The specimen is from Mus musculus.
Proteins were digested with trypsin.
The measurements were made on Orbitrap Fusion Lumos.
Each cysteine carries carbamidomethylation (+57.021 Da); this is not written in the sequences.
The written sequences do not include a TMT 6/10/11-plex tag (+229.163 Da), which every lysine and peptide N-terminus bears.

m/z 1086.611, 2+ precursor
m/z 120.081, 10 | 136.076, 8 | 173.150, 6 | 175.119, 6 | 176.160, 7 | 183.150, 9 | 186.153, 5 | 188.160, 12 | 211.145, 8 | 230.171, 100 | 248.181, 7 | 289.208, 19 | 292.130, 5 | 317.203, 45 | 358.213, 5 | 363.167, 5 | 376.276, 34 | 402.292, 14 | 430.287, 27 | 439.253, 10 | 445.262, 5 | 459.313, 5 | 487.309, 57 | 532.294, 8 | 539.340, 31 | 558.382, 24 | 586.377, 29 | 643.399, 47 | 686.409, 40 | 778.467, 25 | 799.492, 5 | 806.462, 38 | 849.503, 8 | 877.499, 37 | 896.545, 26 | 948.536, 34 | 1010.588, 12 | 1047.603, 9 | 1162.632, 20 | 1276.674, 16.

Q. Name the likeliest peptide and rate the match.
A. SLGVGYAAVDNPIFYK
How sure: near certain, 99%

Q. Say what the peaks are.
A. {"y1 +K": 376.276, "y2 +Y": 539.340, "y3 +F": 686.409, "y4 +I": 799.492, "y5 +P": 896.545, "y6 +N": 1010.588, "b1 +S": 317.203, "b2 +L": 430.287, "b3 +G": 487.309, "b4 +V": 586.377, "b5 +G": 643.399, "b6 +Y": 806.462, "b7 +A": 877.499, "b8 +A": 948.536, "b9 +V": 1047.603, "b10 +D": 1162.632, "b11 +N": 1276.674, "a1": 289.208, "a2": 402.292, "a3": 459.313, "a4": 558.382, "a6": 778.467, "a7": 849.503, "int. PI-CO": 183.150, "int. PI": 211.145, "int. GYA": 292.130, "int. PIF": 358.213, "int. GYAA": 363.167, "immonium F": 120.081, "immonium Y": 136.076, "cleaved tag": 230.171}

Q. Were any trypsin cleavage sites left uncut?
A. It has none.

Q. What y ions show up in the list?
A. y1, y2, y3, y4, y5 and y6.

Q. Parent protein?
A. NAD(P) transhydrogenase, mitochondrial (Nnt, Q61941), residues 1044 to 1059.